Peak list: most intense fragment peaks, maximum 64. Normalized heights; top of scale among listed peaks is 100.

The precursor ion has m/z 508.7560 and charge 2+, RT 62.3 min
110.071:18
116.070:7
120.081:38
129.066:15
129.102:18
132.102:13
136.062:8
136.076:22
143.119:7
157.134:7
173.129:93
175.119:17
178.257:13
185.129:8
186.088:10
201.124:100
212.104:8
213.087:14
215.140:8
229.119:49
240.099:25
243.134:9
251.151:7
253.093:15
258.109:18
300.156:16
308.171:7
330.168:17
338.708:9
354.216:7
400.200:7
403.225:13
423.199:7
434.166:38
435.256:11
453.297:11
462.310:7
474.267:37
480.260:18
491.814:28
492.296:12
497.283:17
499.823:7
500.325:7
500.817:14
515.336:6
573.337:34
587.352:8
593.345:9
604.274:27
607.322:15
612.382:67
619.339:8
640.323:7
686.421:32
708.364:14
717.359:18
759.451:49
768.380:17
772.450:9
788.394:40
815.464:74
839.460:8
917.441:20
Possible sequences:
- VEALGLHDY 99%
PTMs: none; Theoretical neutral mass: 1015.4975 Da; Precursor error: -0.0 ppm; Explained intensity: 28%; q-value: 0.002; Observed mass: 1015.497 Da
Ions assigned: 110.071 (imm(H)) | 136.076 (imm(Y)) | 201.124 (a2) | 229.119 (b2) | 300.156 (b3) | 308.171 (internal-GLH) | 423.199 (internal-GLHD) | 434.166 (y3) | 604.274 (y5) | 717.359 (y6) | 788.394 (y7) | 917.441 (y8)

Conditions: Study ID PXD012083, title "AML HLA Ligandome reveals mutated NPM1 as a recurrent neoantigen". The biological material was derived from Homo sapiens. Recorded for this sample: clinical group: acute myeloid leukemia; extract: HLA-bound peptides (immunoprecipitation). No protease step here; the peptides were measured undigested. The fragments were produced by HCD.